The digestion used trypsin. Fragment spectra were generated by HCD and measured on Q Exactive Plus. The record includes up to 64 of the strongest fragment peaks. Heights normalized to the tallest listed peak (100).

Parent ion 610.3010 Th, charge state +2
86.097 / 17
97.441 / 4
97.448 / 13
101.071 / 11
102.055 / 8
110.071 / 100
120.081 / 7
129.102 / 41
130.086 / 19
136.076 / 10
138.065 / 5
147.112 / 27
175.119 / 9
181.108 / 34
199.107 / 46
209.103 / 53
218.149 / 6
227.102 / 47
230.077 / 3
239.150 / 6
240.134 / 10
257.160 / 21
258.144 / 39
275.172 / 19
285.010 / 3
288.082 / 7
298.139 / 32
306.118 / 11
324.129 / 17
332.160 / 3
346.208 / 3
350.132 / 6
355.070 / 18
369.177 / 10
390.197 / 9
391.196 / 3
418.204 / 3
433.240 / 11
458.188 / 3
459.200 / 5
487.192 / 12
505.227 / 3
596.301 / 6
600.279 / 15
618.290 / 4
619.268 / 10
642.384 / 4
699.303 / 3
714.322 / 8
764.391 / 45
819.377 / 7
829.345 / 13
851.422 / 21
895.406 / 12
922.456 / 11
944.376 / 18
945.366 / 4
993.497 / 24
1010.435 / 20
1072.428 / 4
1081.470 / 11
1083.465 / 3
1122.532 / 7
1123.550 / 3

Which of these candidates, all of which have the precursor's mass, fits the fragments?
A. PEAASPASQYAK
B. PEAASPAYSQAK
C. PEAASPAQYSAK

Chosen: B (PEAASPAYSQAK). b and y ions matched to peaks: 11 for A, 13 for B and 11 for C.

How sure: high
Peak labels: 147.112 (y1) | 218.149 (y2) | 346.208 (y3) | 433.240 (y4) | 596.301 (y5) | 764.391 (y7) | 851.422 (y8) | 922.456 (y9) | 993.497 (y10) | 1122.532 (y11) | 227.102 (b2) | 298.139 (b3) | 369.177 (b4) | 129.102 (y1-H2O) | 130.086 (y1-NH3) | 199.107 (a2) | 332.160 (PAY internal) | 618.290 (PAYSQA internal) | 101.071 (imm. Q) | 102.055 (imm. E) | 136.076 (imm. Y)